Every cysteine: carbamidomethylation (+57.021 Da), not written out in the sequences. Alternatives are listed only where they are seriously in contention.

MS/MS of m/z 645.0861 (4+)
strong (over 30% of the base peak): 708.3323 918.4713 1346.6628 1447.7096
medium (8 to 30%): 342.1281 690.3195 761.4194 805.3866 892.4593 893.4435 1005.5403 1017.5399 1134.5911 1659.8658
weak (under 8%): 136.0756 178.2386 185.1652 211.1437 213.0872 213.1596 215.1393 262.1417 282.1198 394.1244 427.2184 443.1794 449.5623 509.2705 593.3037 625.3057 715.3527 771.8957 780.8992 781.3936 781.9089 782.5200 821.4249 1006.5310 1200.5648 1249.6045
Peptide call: SGHPTLDPLVLTPDEIMTIREDK 99%
Modifications: none
Molecular formula: C112H185N29O38S
Calculated mass: 2576.3156 Da
Error: -0.1 ppm
Matched intensity: 90%
Bond coverage: 14 of 22
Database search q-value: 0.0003
Observed mass: 2576.315 Da
Annotated peaks:
* 262.1417 = y2
* 761.4194 = y6
* 892.4593 = y7
* 1005.5403 = y8
* 1134.5911 = y9
* 1249.6045 = y10
* 625.3057 = y10++
* 1346.6628 = y11
* 449.5623 = y11+++
* 1447.7096 = y12
* 780.8992 = y13++
* 1659.8658 = y14
* 282.1198 = b3
* 593.3037 = b6
* 708.3323 = b7
* 805.3866 = b8
* 918.4713 = b9
* 1017.5399 = b10
* 509.2705 = b10++
* 715.3527 = y12-H2O++
* 771.8957 = y13-H2O++
* 821.4249 = y14-H2O++
* 690.3195 = b7-H2O
* 185.1652 = int. LV-CO
* 211.1437 = int. PL
* 213.0872 = int. DP
* 213.1596 = int. LV
* 215.1393 = int. TL
* 342.1281 = int. PDE
* 427.2184 = int. PTLD
* 443.1794 = int. TPDE

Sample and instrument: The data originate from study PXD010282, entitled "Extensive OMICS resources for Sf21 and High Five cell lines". Species in the dataset: Spodoptera frugiperda and Trichoplusia ni. Sample details: strain: High Five; material: cells; extract: tryptic peptides, high pH reversed-phase prefractionated; method: MaxQuant Andromeda peak list, HCD FTMS. Enzyme used for proteolysis: trypsin. Fragments with a clear isotope pattern were recalculated as singly charged ions.